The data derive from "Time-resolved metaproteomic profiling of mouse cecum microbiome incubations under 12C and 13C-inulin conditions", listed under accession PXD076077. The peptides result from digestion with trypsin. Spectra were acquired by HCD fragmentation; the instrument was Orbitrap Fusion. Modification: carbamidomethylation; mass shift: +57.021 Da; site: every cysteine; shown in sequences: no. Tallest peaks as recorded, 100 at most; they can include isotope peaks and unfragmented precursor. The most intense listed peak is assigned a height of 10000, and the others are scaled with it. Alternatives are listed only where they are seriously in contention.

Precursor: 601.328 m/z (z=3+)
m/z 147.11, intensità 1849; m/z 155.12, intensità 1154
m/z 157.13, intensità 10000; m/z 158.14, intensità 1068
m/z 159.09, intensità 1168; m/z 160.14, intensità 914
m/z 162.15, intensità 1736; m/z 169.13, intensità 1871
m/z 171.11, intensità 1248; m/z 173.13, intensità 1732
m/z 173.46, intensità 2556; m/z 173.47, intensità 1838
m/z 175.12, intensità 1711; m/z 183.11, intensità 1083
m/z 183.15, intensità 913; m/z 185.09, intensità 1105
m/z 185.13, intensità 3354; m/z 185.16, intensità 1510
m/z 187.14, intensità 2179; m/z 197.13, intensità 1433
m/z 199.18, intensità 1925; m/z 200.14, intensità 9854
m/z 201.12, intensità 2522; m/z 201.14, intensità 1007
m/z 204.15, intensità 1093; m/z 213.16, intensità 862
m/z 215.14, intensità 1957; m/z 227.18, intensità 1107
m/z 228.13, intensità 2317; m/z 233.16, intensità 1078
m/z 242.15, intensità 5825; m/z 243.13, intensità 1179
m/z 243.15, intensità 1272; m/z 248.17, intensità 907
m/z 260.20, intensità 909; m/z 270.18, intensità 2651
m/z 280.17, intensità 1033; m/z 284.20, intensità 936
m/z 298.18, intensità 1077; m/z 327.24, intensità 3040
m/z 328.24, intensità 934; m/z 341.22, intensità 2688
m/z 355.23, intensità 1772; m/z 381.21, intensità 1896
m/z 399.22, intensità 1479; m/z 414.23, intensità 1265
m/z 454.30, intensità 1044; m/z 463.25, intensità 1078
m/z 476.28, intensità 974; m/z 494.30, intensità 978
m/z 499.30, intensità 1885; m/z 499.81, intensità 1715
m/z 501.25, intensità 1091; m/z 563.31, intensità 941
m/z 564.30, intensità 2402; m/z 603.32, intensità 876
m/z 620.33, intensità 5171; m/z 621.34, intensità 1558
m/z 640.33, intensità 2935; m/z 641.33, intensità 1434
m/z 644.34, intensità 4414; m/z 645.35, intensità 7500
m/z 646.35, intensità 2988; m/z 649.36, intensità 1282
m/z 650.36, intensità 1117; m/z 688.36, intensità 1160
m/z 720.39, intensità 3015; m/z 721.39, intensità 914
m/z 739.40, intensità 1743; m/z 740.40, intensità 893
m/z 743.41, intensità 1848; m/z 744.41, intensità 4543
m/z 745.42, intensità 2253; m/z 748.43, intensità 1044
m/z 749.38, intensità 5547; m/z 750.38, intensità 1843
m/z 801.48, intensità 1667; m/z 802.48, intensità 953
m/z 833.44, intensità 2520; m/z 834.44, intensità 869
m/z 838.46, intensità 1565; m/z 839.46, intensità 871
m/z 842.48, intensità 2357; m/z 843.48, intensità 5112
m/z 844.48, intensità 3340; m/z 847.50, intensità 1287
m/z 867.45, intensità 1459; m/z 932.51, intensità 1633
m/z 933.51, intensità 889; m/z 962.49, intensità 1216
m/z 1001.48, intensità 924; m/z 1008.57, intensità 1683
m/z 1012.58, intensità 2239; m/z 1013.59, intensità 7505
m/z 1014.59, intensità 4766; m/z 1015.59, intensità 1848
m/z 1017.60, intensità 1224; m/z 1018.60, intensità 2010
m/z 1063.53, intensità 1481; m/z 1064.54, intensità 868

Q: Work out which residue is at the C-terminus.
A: Arginine, i.e. R.

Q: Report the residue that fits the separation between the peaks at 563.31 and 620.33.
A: Gap 57.02: glycine (G), residue mass 57.02.

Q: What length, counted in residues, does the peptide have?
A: 17 amino acid residues.

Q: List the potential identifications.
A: NIPSLTITNVEGSTLSR
Reliability: almost certain, 99%

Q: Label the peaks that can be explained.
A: 175.12 y_1 +R | 476.28 y_4 +TLS | 563.31 y_5 +S | 620.33 y_6 +G | 749.38 y_7 +E | 962.49 y_9 +NV | 1063.53 y_10 +T | 739.40 y_14++ | 228.13 b_2 +NI | 200.14 a_2 | 201.14 a_2 iso1 | 621.34 y_6 iso1 | 750.38 y_7 iso1 | 1064.54 y_10 iso1

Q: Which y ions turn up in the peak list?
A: y1, y4, y5, y6, y7, y9, y10 and y14.

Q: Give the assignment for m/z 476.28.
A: The signal at m/z 476.28 is annotated y_4: the last 4 residues (TLSR), charge 1+.

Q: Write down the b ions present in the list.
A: b2.

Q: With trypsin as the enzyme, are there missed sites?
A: No.